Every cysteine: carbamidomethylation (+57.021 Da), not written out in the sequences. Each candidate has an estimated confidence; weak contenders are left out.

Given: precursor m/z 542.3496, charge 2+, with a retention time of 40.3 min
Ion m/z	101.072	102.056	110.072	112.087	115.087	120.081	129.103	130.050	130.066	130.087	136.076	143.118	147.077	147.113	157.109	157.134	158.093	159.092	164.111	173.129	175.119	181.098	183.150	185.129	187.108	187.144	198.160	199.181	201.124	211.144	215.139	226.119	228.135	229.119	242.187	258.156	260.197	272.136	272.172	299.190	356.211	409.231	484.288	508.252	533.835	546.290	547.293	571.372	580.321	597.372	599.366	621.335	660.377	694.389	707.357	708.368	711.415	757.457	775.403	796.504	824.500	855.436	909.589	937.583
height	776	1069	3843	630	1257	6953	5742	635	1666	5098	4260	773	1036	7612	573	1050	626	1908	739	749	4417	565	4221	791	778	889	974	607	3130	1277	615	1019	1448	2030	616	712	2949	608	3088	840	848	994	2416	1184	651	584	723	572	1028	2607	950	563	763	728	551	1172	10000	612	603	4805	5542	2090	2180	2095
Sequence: RDVLLNLLK (98%)
Chemical formula: C49H90N14O13
Precursor mass error: +3.2 ppm
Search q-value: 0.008
Explained peaks:
711.42: b6
147.11: y1
129.10: y1-H2O
824.50: b7
130.09: y1-NH3
796.50: a7
260.20: y2
597.37: b5
484.29: b4
909.59: a8
937.58: b8
356.21: b6++
299.19: b5++
694.39: b6-NH3
533.84: precursor-NH3++
112.09: immonium R-NH3
242.19: y2-H2O
272.14: b2

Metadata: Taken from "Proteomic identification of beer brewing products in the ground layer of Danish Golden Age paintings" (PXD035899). Recorded for this sample: material: painting ground layer (canvas). Peptides were generated by digestion with trypsin. Fragmentation was carried out by HCD, with Q Exactive HF as the instrument.